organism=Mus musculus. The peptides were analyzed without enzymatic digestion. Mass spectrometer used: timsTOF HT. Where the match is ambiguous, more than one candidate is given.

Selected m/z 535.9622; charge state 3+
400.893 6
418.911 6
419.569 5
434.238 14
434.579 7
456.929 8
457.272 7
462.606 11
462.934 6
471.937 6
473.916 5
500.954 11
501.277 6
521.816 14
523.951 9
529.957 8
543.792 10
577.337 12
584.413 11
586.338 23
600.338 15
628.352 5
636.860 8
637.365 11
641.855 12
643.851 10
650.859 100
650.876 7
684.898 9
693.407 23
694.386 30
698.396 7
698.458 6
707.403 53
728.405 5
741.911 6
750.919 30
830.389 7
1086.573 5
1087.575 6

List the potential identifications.
TLKKLNKTDEEISS 99%

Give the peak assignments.
521.816 -> b(9)^2, 529.957 -> precursor-18^3, 577.337 -> b(10)-18^2, 584.413 -> b(5), 586.338 -> b(10)^2, 641.855 -> b(11)-18^2, 650.859 -> b(11)^2, 698.396 -> b(12)-18^2, 698.458 -> b(6), 707.403 -> b(12)^2, 741.911 -> b(13)-18^2, 750.919 -> b(13)^2